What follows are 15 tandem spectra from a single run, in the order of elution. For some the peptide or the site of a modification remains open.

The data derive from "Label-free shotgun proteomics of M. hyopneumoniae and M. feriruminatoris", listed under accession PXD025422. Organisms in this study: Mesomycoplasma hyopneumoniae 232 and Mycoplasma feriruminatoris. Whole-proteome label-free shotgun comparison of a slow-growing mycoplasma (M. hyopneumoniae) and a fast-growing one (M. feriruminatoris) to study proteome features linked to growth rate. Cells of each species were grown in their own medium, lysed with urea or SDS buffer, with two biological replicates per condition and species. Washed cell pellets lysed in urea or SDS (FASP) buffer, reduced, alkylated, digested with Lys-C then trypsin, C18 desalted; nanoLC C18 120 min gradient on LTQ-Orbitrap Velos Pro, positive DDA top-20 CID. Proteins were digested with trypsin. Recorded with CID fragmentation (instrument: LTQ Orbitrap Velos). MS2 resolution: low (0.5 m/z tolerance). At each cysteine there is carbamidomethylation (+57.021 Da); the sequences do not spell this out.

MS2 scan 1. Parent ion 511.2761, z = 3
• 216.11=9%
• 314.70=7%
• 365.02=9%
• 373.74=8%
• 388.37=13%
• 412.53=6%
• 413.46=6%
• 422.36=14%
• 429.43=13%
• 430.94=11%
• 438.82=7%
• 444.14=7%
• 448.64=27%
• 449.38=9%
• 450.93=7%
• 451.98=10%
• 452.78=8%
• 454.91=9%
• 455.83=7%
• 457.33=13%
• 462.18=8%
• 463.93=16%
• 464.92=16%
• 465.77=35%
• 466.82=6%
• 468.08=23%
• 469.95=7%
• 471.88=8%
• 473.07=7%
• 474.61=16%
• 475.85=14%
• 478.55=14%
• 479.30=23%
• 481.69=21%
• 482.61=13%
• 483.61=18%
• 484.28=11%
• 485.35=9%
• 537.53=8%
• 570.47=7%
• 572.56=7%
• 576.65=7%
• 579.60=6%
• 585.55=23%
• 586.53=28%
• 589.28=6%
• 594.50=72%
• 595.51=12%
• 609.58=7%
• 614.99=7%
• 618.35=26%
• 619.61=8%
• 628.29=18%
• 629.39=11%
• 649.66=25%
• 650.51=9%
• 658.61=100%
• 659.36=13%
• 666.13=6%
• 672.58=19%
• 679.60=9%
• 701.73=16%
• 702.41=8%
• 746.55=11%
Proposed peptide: SQKPQSEQTEIKK at M+1 (95%)
PTMs: none | Share of listed intensity explained: 30% | Protein's organism: Mesomycoplasma hyopneumoniae
Ions assigned: 216.11 b2; 373.74 y6²⁺; 388.37 y3; 457.33 b8²⁺; 481.69 y8²⁺; 572.56 b10²⁺; 594.50 y10²⁺; 618.35 y5; 658.61 y11²⁺; 746.55 y6

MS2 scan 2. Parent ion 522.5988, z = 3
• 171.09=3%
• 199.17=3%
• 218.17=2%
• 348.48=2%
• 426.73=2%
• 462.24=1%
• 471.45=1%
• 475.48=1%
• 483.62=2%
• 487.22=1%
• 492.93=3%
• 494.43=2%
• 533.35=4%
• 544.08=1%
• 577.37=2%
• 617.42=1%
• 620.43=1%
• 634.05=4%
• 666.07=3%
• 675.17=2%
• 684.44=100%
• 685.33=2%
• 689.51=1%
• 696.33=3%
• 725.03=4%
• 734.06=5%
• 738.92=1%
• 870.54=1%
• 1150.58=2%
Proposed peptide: VVTIRDDAYAEN(+0.98)AK (98%)
PTMs: deamidation on N12 | Precursor mass error: +0.8 ppm | Share of listed intensity explained: 82% | Protein's organism: Mesomycoplasma hyopneumoniae
Ions assigned: 171.09 a2; 199.17 b2; 218.17 y2; 462.24 y4; 533.35 y5; 634.05 y11²⁺; 666.07 b12-H2O²⁺; 684.44 b6 or y12²⁺; 696.33 y6; 725.03 y13-H2O²⁺; 734.06 y13²⁺; 870.54 b8

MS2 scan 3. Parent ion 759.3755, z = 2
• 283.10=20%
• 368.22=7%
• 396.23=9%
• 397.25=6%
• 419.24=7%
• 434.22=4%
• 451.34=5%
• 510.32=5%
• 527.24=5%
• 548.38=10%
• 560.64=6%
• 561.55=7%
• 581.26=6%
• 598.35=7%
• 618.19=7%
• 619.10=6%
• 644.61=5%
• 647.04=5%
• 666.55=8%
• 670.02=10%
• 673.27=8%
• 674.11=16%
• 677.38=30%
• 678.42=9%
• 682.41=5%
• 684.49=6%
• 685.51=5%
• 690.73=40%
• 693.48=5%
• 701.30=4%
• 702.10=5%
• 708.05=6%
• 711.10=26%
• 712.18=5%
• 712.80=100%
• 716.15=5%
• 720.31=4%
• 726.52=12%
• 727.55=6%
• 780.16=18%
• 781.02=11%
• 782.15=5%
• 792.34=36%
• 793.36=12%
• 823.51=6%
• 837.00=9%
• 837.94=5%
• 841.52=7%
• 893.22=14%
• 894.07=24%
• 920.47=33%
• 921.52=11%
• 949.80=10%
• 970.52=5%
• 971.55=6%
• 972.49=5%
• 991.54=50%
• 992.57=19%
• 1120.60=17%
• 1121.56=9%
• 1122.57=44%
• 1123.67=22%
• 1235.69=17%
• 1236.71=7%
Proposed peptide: PGQIMAKDEEMIR (99%)
PTMs: none | Precursor mass error: -0.9 ppm | Share of listed intensity explained: 51% | Protein's organism: Mesomycoplasma hyopneumoniae
Ions assigned: 283.10 b3; 368.22 a4; 396.23 b4; 419.24 y3; 510.32 b5-NH3; 527.24 b5; 548.38 y4; 581.26 b6-NH3; 598.35 b6; 677.38 y5; 678.42 y5+i; 682.41 y11²⁺; 711.10 y12²⁺; 726.52 b7; 727.55 b7+i; 792.34 y6; 793.36 y6+i; 823.51 b8-H2O; 841.52 b8; 920.47 y7; 921.52 y7+i; 970.52 b9; 991.54 y8; 992.57 y8+i; 1122.57 y9; 1123.67 y9+i; 1235.69 y10; 1236.71 y10+i

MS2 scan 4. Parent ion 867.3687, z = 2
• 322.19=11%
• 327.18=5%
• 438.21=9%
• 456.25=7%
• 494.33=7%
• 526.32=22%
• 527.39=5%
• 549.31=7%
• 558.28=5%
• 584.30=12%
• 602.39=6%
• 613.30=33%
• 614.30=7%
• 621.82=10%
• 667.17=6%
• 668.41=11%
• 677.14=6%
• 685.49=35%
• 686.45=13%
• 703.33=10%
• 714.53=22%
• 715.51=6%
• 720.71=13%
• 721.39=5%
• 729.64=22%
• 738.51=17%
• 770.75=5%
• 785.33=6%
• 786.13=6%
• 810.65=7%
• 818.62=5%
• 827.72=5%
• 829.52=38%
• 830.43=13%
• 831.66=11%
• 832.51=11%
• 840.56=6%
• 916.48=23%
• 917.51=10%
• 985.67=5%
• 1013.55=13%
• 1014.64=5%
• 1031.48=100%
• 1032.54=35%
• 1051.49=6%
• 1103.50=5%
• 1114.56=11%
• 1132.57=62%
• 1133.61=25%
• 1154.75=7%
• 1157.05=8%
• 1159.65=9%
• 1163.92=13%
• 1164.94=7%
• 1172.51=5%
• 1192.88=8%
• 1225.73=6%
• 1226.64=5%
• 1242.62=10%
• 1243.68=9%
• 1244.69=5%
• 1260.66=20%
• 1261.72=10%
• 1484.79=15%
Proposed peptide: EESQQTN(+0.98)SDTSGFFR (98%)
PTMs: deamidation on N7 | Precursor mass error: +3.0 ppm | Share of listed intensity explained: 65% | Protein's organism: Mesomycoplasma hyopneumoniae
Ions assigned: 322.19 y2; 456.25 b4-H2O; 526.32 y4; 527.39 y4+i; 584.30 b5-H2O; 602.39 b5; 613.30 y5; 614.30 y5+i; 621.82 y11-H2O²⁺; 703.33 b6; 714.53 y6; 715.51 y6+i; 738.51 y13²⁺; 829.52 y7; 830.43 y7+i; 916.48 y8; 917.51 y8+i; 1013.55 y9-H2O; 1014.64 y9-H2O+i; 1031.48 y9; 1032.54 y9+i; 1103.50 b10-H2O; 1114.56 y10-H2O; 1132.57 y10; 1133.61 y10+i; 1242.62 y11-H2O; 1243.68 y11-H2O+i; 1260.66 y11; 1261.72 y11+i

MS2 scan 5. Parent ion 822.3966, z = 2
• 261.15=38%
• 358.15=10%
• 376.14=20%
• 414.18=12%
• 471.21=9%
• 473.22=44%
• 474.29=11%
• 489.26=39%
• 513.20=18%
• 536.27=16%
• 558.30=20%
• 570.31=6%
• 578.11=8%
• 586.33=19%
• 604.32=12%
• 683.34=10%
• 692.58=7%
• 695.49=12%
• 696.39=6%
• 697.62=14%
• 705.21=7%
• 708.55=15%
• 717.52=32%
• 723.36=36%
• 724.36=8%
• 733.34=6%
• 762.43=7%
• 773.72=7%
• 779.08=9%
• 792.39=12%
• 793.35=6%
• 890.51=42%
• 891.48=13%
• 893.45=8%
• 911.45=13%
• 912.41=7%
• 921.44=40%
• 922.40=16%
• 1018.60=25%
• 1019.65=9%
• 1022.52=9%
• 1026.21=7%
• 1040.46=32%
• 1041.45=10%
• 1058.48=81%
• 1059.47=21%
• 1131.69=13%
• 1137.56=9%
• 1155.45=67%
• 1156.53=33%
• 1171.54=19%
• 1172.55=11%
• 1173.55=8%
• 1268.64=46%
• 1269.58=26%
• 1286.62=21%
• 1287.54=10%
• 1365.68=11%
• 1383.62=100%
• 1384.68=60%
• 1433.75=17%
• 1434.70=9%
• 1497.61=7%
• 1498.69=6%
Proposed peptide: PIFDIHSTEDIN(+0.98)NK (98%)
PTMs: deamidation on N12 | Precursor mass error: -3.2 ppm | Share of listed intensity explained: 78% | Protein's organism: Mesomycoplasma hyopneumoniae
Ions assigned: 261.15 y2; 358.15 b3 or y3-H2O; 376.14 y3; 471.21 y4-H2O; 473.22 b4; 474.29 b4+i; 489.26 y4; 558.30 a5; 586.33 b5; 604.32 y5; 708.55 y12-H2O²⁺; 717.52 y12²⁺; 723.36 b6; 724.36 b6+i; 733.34 y6; 773.72 y13²⁺; 792.39 b7-H2O; 793.35 b7-H2O+i; 893.45 b8-H2O; 911.45 b8; 912.41 b8+i; 921.44 y8; 922.40 y8+i; 1022.52 b9-H2O; 1040.46 b9; 1058.48 y9; 1059.47 y9+i; 1137.56 b10-H2O; 1155.45 b10; 1156.53 b10+i; 1171.54 y10; 1172.55 y10+i; 1268.64 b11; 1286.62 y11; 1287.54 y11+i; 1365.68 b12-H2O; 1383.62 b12; 1384.68 b12+i; 1433.75 y12; 1434.70 y12+i; 1497.61 b13; 1498.69 b13+i

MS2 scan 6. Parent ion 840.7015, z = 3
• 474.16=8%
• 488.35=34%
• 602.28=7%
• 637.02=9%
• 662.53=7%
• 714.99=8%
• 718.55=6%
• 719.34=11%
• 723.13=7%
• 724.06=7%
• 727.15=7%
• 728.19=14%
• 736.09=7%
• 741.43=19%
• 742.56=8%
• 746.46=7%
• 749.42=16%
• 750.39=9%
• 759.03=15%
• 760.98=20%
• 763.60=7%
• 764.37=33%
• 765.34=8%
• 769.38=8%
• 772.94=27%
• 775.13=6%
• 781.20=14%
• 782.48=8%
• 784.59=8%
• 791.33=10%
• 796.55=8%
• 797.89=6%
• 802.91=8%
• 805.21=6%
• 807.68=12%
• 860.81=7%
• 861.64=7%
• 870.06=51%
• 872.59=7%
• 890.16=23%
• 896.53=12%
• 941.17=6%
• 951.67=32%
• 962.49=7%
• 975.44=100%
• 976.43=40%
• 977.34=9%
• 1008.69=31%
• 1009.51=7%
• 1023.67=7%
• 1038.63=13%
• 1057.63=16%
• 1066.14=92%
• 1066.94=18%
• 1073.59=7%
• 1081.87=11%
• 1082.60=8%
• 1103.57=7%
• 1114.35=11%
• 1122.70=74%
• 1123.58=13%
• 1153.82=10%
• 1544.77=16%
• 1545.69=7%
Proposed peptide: DCIDNYGNLNHEVPEFQGQNR at M+1 (70%); alternatively DCIDNYGNLN(+0.98)HEVPEFQGQNR (10%); alternatively something unlisted (20%)
Ions assigned (best match): 474.16 y4; 488.35 y8²⁺; 728.19 y12²⁺; 749.42 y6; 750.39 y6+i; 772.94 b13²⁺; 781.20 b6; 784.59 y13²⁺; 870.06 y15²⁺; 951.67 y16²⁺; 975.44 y8; 976.43 y8+i; 1008.69 y17²⁺; 1023.67 b17²⁺; 1066.14 y18²⁺; 1122.70 y19²⁺; 1544.77 b13; 1545.69 b13+i

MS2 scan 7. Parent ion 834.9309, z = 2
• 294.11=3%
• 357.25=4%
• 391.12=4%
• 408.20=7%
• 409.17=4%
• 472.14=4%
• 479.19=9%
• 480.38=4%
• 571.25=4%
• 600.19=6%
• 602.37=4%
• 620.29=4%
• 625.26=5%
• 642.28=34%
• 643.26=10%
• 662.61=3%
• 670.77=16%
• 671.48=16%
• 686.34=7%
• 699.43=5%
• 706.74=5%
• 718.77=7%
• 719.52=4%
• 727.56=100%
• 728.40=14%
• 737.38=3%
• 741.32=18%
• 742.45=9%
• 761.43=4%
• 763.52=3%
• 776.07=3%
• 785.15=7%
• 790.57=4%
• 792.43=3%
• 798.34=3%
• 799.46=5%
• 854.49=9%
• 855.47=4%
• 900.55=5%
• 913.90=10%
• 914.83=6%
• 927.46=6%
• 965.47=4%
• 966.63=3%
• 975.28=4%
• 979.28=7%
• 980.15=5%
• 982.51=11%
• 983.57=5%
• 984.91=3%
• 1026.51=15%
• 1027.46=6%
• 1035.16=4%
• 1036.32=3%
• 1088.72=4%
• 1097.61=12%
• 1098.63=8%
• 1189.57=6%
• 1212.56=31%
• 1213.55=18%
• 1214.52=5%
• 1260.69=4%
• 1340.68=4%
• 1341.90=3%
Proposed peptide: VDIKDDQLVYANFK at M+1 (90%)
PTMs: none | Share of listed intensity explained: 68% | Protein's organism: Mesomycoplasma hyopneumoniae
Ions assigned: 294.11 y2; 391.12 y3-NH3; 408.20 y3; 479.19 y4; 480.38 y4+i; 571.25 b5; 625.26 y5-NH3; 642.28 y5; 643.26 y5+i; 670.77 y11²⁺; 686.34 b6; 727.56 y12²⁺; 741.32 y6; 742.45 y6+i; 854.49 y7; 855.47 y7+i; 927.46 b8; 965.47 y8-NH3; 966.63 y8-NH3+i; 982.51 y8; 983.57 y8+i; 1026.51 b9; 1027.46 b9+i; 1097.61 y9; 1098.63 y9+i; 1189.57 b10; 1212.56 y10; 1213.55 y10+i; 1260.69 b11; 1340.68 y11

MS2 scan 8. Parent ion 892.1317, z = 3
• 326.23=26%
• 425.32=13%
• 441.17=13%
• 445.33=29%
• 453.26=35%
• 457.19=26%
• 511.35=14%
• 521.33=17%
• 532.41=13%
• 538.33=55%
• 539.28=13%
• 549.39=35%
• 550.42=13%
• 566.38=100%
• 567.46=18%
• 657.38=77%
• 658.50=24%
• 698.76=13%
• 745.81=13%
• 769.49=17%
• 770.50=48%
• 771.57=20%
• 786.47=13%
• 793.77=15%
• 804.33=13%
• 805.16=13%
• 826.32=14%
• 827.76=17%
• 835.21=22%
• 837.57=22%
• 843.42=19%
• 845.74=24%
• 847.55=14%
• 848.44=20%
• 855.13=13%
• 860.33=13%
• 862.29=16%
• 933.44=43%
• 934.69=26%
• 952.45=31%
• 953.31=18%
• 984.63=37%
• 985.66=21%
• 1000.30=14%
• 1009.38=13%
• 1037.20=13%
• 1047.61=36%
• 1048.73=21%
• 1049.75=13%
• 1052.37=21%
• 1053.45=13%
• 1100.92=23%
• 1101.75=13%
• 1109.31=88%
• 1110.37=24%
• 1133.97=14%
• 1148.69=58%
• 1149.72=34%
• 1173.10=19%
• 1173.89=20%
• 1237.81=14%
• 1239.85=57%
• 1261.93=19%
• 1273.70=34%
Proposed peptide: KAEGAPSQQSPTTELTNYLPDLGKK at M+1 (99%)
PTMs: none | Share of listed intensity explained: 41% | Protein's organism: Mesomycoplasma hyopneumoniae
Ions assigned: 445.33 y4; 457.19 b5; 657.38 y6; 658.50 y6+i; 769.49 b8; 770.50 y7; 771.57 y7+i; 845.74 y15²⁺; 933.44 y8; 952.45 b18²⁺; 984.63 b10; 985.66 b10+i; 1047.61 y9; 1048.73 y9+i; 1109.31 y20²⁺; 1148.69 y10; 1149.72 y10+i; 1173.10 y22²⁺; 1237.81 y23²⁺

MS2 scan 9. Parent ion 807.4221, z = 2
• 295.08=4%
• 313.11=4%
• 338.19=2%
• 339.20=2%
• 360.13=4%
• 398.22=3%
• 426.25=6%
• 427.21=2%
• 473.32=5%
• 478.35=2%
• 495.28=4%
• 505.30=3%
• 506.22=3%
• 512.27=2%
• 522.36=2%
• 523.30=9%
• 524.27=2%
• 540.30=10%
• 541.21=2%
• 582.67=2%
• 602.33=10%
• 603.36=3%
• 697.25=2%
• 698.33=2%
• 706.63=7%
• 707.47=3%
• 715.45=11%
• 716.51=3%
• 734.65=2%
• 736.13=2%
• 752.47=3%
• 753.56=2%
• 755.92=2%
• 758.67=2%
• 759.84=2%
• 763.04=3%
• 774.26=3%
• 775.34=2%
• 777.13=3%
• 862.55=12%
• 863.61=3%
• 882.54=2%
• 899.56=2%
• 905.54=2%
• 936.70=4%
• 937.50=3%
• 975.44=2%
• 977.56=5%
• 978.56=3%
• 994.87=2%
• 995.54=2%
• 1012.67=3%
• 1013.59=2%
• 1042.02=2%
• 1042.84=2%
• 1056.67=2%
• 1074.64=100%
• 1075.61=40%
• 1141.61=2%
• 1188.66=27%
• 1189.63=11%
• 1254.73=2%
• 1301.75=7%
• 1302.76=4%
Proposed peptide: PSQLNPDFLEIQGR (99%)
PTMs: none | Precursor mass error: +5.4 ppm | Share of listed intensity explained: 81% | Protein's organism: Mesomycoplasma hyopneumoniae
Ions assigned: 313.11 b3; 360.13 y3; 398.22 a4; 426.25 b4; 427.21 b4+i; 473.32 y4; 522.36 b5-H2O; 523.30 b5-NH3; 524.27 b5-NH3+i; 540.30 b5; 541.21 b5+i; 602.33 y5; 603.36 y5+i; 698.33 y6-NH3; 715.45 y6; 716.51 y6+i; 752.47 b7; 862.55 y7; 863.61 y7+i; 977.56 y8; 978.56 y8+i; 995.54 b9-NH3; 1012.67 b9; 1013.59 b9+i; 1056.67 y9-H2O; 1074.64 y9; 1075.61 y9+i; 1141.61 b10; 1188.66 y10; 1189.63 y10+i; 1254.73 b11; 1301.75 y11; 1302.76 y11+i

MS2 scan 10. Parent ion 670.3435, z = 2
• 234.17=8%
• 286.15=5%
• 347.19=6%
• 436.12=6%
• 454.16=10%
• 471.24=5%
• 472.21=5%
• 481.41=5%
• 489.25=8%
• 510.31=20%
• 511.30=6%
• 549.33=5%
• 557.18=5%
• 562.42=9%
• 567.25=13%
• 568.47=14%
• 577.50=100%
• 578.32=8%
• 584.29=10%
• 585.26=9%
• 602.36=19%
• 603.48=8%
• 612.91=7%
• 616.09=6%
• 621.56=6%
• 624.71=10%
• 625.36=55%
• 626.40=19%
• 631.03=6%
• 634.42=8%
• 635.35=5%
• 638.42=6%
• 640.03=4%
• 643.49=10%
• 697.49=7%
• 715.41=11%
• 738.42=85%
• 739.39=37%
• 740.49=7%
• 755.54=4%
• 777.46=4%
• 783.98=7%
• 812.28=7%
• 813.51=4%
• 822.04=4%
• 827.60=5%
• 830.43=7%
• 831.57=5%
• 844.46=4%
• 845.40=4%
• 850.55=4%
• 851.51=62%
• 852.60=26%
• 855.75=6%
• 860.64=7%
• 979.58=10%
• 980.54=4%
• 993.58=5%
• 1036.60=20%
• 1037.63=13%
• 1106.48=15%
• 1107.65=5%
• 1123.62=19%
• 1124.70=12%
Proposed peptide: N(+0.98)TSGQILDYISK (98%)
PTMs: deamidation on N1 | Precursor mass error: +4.3 ppm | Share of listed intensity explained: 63% | Protein's organism: Mesomycoplasma hyopneumoniae
Ions assigned: 234.17 y2; 286.15 b3-H2O; 347.19 y3; 471.24 b5-H2O; 489.25 b5; 510.31 y4; 511.30 y4+i; 562.42 y10²⁺; 584.29 b6-H2O; 602.36 b6; 603.48 b6+i; 612.91 y11²⁺; 625.36 y5; 626.40 y5+i; 697.49 b7-H2O; 715.41 b7; 738.42 y6; 739.39 y6+i; 830.43 b8; 851.51 y7; 852.60 y7+i; 979.58 y8; 980.54 y8+i; 993.58 b9; 1036.60 y9; 1037.63 y9+i; 1106.48 b10; 1107.65 b10+i; 1123.62 y10; 1124.70 y10+i

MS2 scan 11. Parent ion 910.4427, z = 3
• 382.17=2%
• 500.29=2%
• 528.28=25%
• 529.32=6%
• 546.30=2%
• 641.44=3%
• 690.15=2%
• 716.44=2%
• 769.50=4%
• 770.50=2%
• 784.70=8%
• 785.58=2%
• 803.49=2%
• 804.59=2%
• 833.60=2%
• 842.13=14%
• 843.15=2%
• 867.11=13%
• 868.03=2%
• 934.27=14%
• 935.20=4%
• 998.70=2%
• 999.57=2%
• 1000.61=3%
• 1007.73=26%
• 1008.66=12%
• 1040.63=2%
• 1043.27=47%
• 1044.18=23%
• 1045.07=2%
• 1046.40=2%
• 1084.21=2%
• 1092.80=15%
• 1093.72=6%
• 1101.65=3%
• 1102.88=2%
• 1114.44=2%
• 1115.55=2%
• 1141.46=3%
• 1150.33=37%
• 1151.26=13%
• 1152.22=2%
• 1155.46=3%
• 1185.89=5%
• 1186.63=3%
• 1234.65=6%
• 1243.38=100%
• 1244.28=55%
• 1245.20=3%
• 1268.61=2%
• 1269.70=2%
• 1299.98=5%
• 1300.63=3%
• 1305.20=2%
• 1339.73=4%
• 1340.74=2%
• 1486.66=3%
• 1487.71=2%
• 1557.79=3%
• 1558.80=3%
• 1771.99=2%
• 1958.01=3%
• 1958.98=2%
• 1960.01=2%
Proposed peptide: MIN(+0.98)ADVAFAIDTGASHDTEGAIPGVQK (75%); alternatively something unlisted (25%)
Ions assigned: 528.28 y5; 529.32 y5+i; 546.30 b5; 641.44 y6; 769.50 y8; 770.50 y8+i; 842.13 y17²⁺; 867.11 y26³⁺; 934.27 y19²⁺ or b9; 999.57 y10; 1000.61 b20-H2O²⁺; 1007.73 y20²⁺; 1043.27 y21²⁺; 1092.80 y22²⁺ or b22-H2O²⁺; 1101.65 b22²⁺; 1114.44 y11; 1150.33 y23²⁺ or b23²⁺; 1185.89 y24²⁺; 1243.38 y25²⁺; 1299.98 y26²⁺

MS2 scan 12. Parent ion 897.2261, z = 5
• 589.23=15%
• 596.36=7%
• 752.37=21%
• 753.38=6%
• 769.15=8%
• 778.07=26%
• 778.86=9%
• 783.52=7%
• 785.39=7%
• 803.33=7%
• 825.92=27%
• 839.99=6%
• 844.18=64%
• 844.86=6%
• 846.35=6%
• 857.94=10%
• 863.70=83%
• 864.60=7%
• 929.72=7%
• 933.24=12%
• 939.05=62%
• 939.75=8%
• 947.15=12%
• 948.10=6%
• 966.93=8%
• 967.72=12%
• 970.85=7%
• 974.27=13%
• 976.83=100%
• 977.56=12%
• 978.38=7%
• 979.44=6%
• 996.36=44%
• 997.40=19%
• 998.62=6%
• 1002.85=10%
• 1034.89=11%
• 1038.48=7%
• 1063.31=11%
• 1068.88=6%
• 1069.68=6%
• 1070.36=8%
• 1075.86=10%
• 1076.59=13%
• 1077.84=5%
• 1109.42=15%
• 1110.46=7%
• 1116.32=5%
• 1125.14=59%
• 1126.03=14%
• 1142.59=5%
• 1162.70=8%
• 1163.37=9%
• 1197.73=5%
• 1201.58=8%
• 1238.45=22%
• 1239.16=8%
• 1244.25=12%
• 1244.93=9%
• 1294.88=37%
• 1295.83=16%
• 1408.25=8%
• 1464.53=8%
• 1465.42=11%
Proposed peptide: LEVHKNDQENQEGEEIKDPLELPEIPSN(+0.98)FIDEYNQDGR (35%); alternatively LEVHKNDQENQEGEEIKDPLELPEIPSNFIDEYNQDGR at M+1 (25%); alternatively LEVHKN(+0.98)DQENQEGEEIKDPLELPEIPSNFIDEYNQDGR (10%); alternatively LEVHKNDQEN(+0.98)QEGEEIKDPLELPEIPSNFIDEYNQDGR (10%); alternatively something unlisted (20%)
A deamidated peptide is hard to tell from a heavier isotope of the unmodified one.
Protein's organism: Mesomycoplasma hyopneumoniae
Ions assigned (best match): 589.23 y5; 752.37 y6; 753.38 y6+i; 825.92 b14²⁺ or b21³⁺; 863.70 b22³⁺; 939.05 b24³⁺; 947.15 b16²⁺; 976.83 b25³⁺; 996.36 y8; 997.40 y8+i; 1076.59 b9-NH3 or b28³⁺; 1109.42 y9; 1110.46 y9+i; 1201.58 b31³⁺; 1294.88 b22²⁺

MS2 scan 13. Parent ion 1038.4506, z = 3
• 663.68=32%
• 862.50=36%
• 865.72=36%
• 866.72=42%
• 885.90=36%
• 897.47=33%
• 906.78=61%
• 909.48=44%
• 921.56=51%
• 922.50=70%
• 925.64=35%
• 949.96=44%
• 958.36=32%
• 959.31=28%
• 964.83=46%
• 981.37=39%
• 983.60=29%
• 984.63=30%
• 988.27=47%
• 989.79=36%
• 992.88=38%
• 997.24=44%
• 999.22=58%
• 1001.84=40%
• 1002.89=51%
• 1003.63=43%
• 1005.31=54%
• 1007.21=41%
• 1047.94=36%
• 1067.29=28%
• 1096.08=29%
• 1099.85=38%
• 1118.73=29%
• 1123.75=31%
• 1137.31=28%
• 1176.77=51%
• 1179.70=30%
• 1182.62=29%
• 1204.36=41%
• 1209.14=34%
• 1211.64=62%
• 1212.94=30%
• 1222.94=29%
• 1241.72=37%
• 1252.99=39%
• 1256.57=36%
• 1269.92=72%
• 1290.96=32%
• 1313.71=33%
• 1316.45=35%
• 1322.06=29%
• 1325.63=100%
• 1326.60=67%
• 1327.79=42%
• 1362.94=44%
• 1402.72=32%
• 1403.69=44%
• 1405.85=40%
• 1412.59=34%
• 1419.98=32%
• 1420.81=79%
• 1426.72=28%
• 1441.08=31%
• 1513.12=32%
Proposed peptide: SWDWGEAFHPSNLFINN(+0.98)DNNSEEFNK at M+1 (60%); alternatively SWDWGEAFHPSNLFIN(+0.98)N(+0.98)DNNSEEFNK (10%); alternatively SWDWGEAFHPSN(+0.98)LFINN(+0.98)DNNSEEFNK (5%); alternatively something unlisted (25%)
Ions assigned (best match): 906.78 y15²⁺; 981.37 y8; 999.22 y17²⁺; 1067.29 y18²⁺; 1123.75 b19²⁺; 1176.77 y20²⁺; 1211.64 y10; 1269.92 y22²⁺; 1325.63 y11; 1326.60 y11+i; 1362.94 y23²⁺; 1419.98 y24²⁺; 1426.72 b24²⁺; 1513.12 y25²⁺

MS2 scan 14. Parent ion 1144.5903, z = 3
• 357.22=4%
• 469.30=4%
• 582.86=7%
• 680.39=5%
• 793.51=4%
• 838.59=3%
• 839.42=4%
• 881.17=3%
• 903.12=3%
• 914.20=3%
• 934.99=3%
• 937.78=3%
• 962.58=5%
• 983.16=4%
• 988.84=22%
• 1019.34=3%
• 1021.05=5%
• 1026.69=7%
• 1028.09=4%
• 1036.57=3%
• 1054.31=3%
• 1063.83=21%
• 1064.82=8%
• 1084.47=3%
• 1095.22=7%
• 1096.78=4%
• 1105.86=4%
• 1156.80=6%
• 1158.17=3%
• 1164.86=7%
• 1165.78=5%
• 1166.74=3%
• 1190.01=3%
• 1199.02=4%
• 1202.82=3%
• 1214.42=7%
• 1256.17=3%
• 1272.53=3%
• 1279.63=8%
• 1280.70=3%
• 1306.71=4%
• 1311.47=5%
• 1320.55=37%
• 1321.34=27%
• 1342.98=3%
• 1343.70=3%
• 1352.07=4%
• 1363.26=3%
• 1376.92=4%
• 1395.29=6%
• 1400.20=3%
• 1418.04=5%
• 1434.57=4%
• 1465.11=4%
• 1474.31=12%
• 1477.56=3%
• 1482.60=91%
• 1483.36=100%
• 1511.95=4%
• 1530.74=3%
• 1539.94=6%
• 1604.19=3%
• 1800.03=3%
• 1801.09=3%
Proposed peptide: ILEIPNLPDDSVPFGTSELDN(+0.98)QVISHWGIPK (80%); alternatively ILEIPNLPDDSVPFGTSELDNQ(+0.98)VISHWGIPK (10%)
The site of the modification is ambiguous.
Protein's organism: Mesomycoplasma hyopneumoniae
Ions assigned (best match): 357.22 y3; 469.30 b4; 582.86 y10²⁺; 680.39 b6; 793.51 b7; 988.84 y27³⁺; 1036.57 y9; 1063.83 y19²⁺; 1156.80 y21²⁺; 1279.63 y11; 1280.70 y11+i; 1306.71 b12; 1320.55 y24²⁺; 1482.60 y27²⁺

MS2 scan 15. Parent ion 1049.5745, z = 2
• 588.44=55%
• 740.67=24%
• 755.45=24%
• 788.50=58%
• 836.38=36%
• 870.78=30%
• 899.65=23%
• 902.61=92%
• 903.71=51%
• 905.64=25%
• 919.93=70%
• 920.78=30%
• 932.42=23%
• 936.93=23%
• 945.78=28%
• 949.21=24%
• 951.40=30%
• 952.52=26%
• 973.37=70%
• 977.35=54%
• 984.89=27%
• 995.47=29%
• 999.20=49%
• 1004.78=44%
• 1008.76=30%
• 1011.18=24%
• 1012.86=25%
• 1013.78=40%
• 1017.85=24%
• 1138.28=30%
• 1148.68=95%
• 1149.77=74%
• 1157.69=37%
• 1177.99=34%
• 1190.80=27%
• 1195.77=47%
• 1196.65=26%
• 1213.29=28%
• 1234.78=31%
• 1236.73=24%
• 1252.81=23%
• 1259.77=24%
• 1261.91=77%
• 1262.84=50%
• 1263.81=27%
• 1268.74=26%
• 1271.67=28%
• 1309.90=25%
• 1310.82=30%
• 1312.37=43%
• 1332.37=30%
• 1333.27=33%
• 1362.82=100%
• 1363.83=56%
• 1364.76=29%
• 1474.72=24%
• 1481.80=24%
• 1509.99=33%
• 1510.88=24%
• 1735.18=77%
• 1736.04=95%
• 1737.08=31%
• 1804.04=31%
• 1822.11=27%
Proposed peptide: KFSPFQTLVFNSLAQEIK at M+1 (98%)
PTMs: none | Share of listed intensity explained: 44% | Protein's organism: Mesomycoplasma hyopneumoniae
Ions assigned: 588.44 y5; 788.50 y7; 836.38 b7; 902.61 y8; 903.71 y8+i; 1148.68 y10; 1149.77 y10+i; 1195.77 b10; 1196.65 b10+i; 1261.91 y11; 1262.84 y11+i; 1309.90 b11; 1362.82 y12; 1363.83 y12+i; 1509.99 b13; 1510.88 b13+i; 1735.18 y15; 1736.04 y15+i; 1822.11 y16